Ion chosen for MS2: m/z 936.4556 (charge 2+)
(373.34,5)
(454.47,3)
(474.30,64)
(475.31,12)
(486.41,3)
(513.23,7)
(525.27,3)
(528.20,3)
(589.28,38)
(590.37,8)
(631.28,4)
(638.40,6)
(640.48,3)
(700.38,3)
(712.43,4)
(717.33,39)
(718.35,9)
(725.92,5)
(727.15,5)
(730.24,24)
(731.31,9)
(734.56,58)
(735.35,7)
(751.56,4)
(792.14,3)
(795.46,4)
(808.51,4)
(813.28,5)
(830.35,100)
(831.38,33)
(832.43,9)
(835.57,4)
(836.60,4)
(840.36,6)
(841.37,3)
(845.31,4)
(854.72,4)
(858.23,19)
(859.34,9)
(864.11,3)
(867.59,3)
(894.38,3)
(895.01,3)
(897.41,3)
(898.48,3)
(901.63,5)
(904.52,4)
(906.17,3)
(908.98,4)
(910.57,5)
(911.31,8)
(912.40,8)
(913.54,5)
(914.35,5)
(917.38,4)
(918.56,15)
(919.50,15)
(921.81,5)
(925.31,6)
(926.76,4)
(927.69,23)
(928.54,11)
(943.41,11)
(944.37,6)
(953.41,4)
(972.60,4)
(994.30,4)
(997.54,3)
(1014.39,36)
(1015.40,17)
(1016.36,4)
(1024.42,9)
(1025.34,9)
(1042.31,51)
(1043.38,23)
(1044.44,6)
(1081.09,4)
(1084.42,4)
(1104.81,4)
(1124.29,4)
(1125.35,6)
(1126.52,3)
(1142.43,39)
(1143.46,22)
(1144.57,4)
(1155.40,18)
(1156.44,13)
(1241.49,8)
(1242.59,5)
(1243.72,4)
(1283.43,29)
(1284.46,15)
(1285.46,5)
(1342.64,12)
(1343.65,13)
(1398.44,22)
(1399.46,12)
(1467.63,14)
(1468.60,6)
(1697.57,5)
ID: AMSDPEVQAILQDPAMR (secure)
Elemental formula: C78H130N22O27S2
Monoisotopic mass: 1870.8917 Da
Share of listed intensity explained: 73%
Backbone bonds with an ion: 10 of 16
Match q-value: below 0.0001
Peak labels: 474.30 y4, 475.31 y4 M+1, 589.28 y5, 590.37 y5 M+1, 631.28 b6, 717.33 y6, 718.35 y6 M+1, 730.24 b7, 731.31 b7 M+1, 734.56 y13^2, 813.28 y7-NH3, 830.35 y7, 831.38 y7 M+1, 840.36 b8-H2O, 841.37 b8-H2O M+1, 858.23 b8, 859.34 b8 M+1, 911.31 b9-H2O, 925.31 y8-H2O, 943.41 y8, 944.37 y8 M+1, 1014.39 y9, 1015.40 y9 M+1, 1024.42 b10-H2O, 1025.34 b10-NH3, 1042.31 b10, 1043.38 b10 M+1, 1125.35 y10-NH3, 1126.52 y10-NH3 M+1, 1142.43 y10, 1143.46 y10 M+1, 1155.40 b11, 1156.44 b11 M+1, 1241.49 y11, 1242.59 y11 M+1, 1283.43 b12, 1284.46 b12 M+1, 1398.44 b13, 1399.46 b13 M+1, 1467.63 y13, 1468.60 y13 M+1, 1697.57 b16

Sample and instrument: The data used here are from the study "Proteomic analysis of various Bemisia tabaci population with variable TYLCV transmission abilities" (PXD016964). Source species: Bemisia tabaci. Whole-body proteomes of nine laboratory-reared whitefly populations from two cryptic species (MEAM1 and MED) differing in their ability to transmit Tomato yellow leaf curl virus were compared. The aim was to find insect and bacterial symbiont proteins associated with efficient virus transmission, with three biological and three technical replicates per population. Sample details: material: whole adult insects; medium: cotton seedlings. The protein sample was treated with trypsin for digestion. The spectra were recorded on LTQ Orbitrap Velos. Expect fragment mass errors of up to 0.5 m/z.